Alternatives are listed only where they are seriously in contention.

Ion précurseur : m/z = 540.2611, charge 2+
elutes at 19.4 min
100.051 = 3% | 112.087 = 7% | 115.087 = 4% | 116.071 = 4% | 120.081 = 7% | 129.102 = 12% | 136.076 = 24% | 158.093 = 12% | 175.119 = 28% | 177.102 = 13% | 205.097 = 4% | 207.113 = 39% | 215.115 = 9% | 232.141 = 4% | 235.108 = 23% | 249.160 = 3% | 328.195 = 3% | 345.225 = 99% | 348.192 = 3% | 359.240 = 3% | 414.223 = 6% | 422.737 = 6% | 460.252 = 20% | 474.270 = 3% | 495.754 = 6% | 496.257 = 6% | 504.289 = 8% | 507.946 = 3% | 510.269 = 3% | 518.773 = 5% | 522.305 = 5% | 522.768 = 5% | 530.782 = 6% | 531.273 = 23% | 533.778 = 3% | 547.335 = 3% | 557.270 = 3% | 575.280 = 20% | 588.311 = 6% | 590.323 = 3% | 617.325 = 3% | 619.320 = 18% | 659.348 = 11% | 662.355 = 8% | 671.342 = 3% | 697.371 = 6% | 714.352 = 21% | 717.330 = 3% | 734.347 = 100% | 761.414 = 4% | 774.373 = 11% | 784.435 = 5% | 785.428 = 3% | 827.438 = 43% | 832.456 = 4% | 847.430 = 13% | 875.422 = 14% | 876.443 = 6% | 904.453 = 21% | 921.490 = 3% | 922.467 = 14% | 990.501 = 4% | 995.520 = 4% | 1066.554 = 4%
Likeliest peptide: GFTDANDAIR (prob. 0.90)
PTMs: none
Error: +3.1 ppm
Matched intensity: 16%
Bond coverage: 7 of 9
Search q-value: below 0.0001
From protein: PorT protein (Celly_0647, F0RB80)
Residues: 103-112
Marked peaks:
100.051 = 3% [none] | 112.087 = 7% [immonium R-NH3] | 115.087 = 4% [none] | 116.071 = 4% [none] | 120.081 = 7% [immonium F] | 129.102 = 12% [none] | 136.076 = 24% [none] | 158.093 = 12% [y1-NH3] | 175.119 = 28% [y1] | 177.102 = 13% [a2] | 205.097 = 4% [b2] | 207.113 = 39% [none] | 215.115 = 9% [none] | 232.141 = 4% [none] | 235.108 = 23% [none] | 249.160 = 3% [none] | 328.195 = 3% [none] | 345.225 = 99% [none] | 348.192 = 3% [none] | 359.240 = 3% [y3] | 414.223 = 6% [none] | 422.737 = 6% [none] | 460.252 = 20% [none] | 474.270 = 3% [y4] | 495.754 = 6% [none] | 496.257 = 6% [none] | 504.289 = 8% [none] | 507.946 = 3% [none] | 510.269 = 3% [none] | 518.773 = 5% [none] | 522.305 = 5% [none] | 522.768 = 5% [none] | 530.782 = 6% [none] | 531.273 = 23% [none] | 533.778 = 3% [none] | 547.335 = 3% [none] | 557.270 = 3% [none] | 575.280 = 20% [none] | 588.311 = 6% [y5] | 590.323 = 3% [none] | 617.325 = 3% [none] | 619.320 = 18% [none] | 659.348 = 11% [y6] | 662.355 = 8% [none] | 671.342 = 3% [none] | 697.371 = 6% [none] | 714.352 = 21% [none] | 717.330 = 3% [none] | 734.347 = 100% [none] | 761.414 = 4% [none] | 774.373 = 11% [y7] | 784.435 = 5% [none] | 785.428 = 3% [none] | 827.438 = 43% [none] | 832.456 = 4% [none] | 847.430 = 13% [none] | 875.422 = 14% [y8] | 876.443 = 6% [none] | 904.453 = 21% [none] | 921.490 = 3% [none] | 922.467 = 14% [none] | 990.501 = 4% [none] | 995.520 = 4% [none] | 1066.554 = 4% [none]
Likely also present: VKDVIAYSKEEALR, 3+, precursor 540.97. Ions: y5 617.33, y7 832.46, y8 995.52, y9 1066.55

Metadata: Species in the dataset: Cellulophaga lytica and Pseudosulfitobacter pseudonitzschiae. Sample conditions: material: cells from agar colonies; medium: RMAR agar (1.2% agar). Proteins were digested with trypsin. Measured on Orbitrap Exploris 480 (HCD).